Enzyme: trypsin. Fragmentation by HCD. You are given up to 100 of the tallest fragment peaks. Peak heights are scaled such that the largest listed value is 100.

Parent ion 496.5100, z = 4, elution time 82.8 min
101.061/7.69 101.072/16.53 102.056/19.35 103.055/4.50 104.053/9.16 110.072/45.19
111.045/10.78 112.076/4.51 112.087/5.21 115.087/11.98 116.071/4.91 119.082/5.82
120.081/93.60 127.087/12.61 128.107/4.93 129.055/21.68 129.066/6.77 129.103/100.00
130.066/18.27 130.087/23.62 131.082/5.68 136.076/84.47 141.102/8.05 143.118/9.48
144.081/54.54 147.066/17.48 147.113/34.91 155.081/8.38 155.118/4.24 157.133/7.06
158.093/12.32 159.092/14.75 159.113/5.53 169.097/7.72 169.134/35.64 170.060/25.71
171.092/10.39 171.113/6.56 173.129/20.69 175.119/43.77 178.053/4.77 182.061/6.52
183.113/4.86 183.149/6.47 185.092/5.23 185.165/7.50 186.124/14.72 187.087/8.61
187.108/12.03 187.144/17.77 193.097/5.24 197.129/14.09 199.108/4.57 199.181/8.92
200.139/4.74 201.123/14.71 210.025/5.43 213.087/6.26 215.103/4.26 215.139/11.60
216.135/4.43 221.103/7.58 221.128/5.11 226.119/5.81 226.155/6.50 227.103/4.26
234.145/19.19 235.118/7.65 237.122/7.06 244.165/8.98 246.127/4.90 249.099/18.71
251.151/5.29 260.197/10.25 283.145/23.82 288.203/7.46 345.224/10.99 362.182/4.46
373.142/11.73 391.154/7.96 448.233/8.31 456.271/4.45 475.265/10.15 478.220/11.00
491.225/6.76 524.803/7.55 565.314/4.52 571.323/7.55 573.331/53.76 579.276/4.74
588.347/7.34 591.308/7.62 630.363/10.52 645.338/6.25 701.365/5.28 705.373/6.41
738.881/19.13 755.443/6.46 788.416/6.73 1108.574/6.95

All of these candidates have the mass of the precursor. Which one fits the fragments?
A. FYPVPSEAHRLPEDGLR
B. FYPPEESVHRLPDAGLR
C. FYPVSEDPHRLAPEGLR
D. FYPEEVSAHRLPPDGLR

C.

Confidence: 99%
Peak labels: y1 (175.119), y2 (288.203), y3 (345.224), y5 (571.323), y7 (755.443), y8 2+ (456.271), y9 2+ (524.803), y10 2+ (573.331), y13 2+ (738.881), y14 2+ (788.416), y1-NH3 (158.093), a2 (283.145), immonium E (102.056), immonium H (110.072), immonium R-NH3 (112.087), immonium F (120.081), immonium Y (136.076)